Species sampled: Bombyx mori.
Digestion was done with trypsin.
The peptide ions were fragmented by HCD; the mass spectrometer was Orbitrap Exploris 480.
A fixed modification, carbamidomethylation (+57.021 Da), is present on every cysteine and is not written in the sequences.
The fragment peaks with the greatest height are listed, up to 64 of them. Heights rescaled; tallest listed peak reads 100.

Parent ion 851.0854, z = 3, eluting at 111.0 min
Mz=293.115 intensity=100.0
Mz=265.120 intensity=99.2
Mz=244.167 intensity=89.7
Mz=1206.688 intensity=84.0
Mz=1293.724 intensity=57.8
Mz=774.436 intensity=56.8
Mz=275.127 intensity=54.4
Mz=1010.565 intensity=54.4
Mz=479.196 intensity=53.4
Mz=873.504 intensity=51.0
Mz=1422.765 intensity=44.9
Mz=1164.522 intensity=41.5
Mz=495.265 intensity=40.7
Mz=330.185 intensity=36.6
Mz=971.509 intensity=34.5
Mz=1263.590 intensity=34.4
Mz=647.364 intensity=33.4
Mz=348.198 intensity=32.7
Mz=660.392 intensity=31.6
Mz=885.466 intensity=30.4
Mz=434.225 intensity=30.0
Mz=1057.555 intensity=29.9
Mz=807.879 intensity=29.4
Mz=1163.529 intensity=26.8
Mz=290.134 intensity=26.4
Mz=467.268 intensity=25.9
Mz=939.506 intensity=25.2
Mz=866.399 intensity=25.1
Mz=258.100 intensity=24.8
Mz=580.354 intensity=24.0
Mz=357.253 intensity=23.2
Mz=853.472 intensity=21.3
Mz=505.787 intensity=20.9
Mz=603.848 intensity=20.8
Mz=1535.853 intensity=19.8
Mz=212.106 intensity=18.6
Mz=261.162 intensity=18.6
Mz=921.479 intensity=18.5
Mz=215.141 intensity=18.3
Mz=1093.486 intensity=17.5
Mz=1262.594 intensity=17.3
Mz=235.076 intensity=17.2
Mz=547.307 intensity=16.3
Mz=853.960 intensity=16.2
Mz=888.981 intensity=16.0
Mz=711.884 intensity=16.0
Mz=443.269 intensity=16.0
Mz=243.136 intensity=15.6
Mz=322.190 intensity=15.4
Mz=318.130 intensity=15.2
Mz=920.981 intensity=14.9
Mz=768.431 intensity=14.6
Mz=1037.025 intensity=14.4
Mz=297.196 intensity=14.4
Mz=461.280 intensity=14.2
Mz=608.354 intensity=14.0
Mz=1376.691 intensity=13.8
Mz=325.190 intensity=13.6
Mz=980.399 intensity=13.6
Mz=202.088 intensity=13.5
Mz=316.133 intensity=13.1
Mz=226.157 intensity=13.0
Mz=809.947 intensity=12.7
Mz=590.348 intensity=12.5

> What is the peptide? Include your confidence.
YEWMTASM[Oxidation]IESPVHVNLLGAMR
Assignment confidence: very strong, 99%

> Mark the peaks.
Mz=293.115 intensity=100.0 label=b2
Mz=265.120 intensity=99.2 label=a2
Mz=244.167 intensity=89.7 label=?
Mz=1206.688 intensity=84.0 label=y11
Mz=1293.724 intensity=57.8 label=y12
Mz=774.436 intensity=56.8 label=y7
Mz=275.127 intensity=54.4 label=?
Mz=1010.565 intensity=54.4 label=y9
Mz=479.196 intensity=53.4 label=b3
Mz=873.504 intensity=51.0 label=y8
Mz=1422.765 intensity=44.9 label=y13
Mz=1164.522 intensity=41.5 label=?
Mz=495.265 intensity=40.7 label=?
Mz=330.185 intensity=36.6 label=?
Mz=971.509 intensity=34.5 label=y18²⁺
Mz=1263.590 intensity=34.4 label=?
Mz=647.364 intensity=33.4 label=y12²⁺
Mz=348.198 intensity=32.7 label=?
Mz=660.392 intensity=31.6 label=y6
Mz=885.466 intensity=30.4 label=y16²⁺
Mz=434.225 intensity=30.0 label=y4
Mz=1057.555 intensity=29.9 label=?
Mz=807.879 intensity=29.4 label=?
Mz=1163.529 intensity=26.8 label=?
Mz=290.134 intensity=26.4 label=internal-WM-CO
Mz=467.268 intensity=25.9 label=?
Mz=939.506 intensity=25.2 label=y18-CH4SO²⁺
Mz=866.399 intensity=25.1 label=?
Mz=258.100 intensity=24.8 label=?
Mz=580.354 intensity=24.0 label=?
Mz=357.253 intensity=23.2 label=?
Mz=853.472 intensity=21.3 label=?
Mz=505.787 intensity=20.9 label=y9²⁺
Mz=603.848 intensity=20.8 label=y11²⁺
Mz=1535.853 intensity=19.8 label=y14
Mz=212.106 intensity=18.6 label=?
Mz=261.162 intensity=18.6 label=?
Mz=921.479 intensity=18.5 label=y17²⁺ 13C
Mz=215.141 intensity=18.3 label=internal-IE-CO
Mz=1093.486 intensity=17.5 label=?
Mz=1262.594 intensity=17.3 label=?
Mz=235.076 intensity=17.2 label=internal-SM[Oxidation]
Mz=547.307 intensity=16.3 label=y5
Mz=853.960 intensity=16.2 label=?
Mz=888.981 intensity=16.0 label=y17-CH4SO²⁺
Mz=711.884 intensity=16.0 label=y13²⁺
Mz=443.269 intensity=16.0 label=?
Mz=243.136 intensity=15.6 label=internal-IE
Mz=322.190 intensity=15.4 label=y6-NH3²⁺
Mz=318.130 intensity=15.2 label=internal-WM
Mz=920.981 intensity=14.9 label=y17²⁺
Mz=768.431 intensity=14.6 label=y14²⁺
Mz=1037.025 intensity=14.4 label=y19²⁺
Mz=297.196 intensity=14.4 label=?
Mz=461.280 intensity=14.2 label=?
Mz=608.354 intensity=14.0 label=?
Mz=1376.691 intensity=13.8 label=?
Mz=325.190 intensity=13.6 label=?
Mz=980.399 intensity=13.6 label=?
Mz=202.088 intensity=13.5 label=?
Mz=316.133 intensity=13.1 label=internal-EW
Mz=226.157 intensity=13.0 label=?
Mz=809.947 intensity=12.7 label=?
Mz=590.348 intensity=12.5 label=?

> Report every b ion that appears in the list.
b2 and b3.

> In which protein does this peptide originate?
Short-chain dehydrogenase/reductase (BmSDR1, D4Q9I1), residues 99 to 120.

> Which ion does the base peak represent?
The peak at m/z 293.115 comes from b2, that is, the first 2 residues (YE), charge 1+.

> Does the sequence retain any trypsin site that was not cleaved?
None.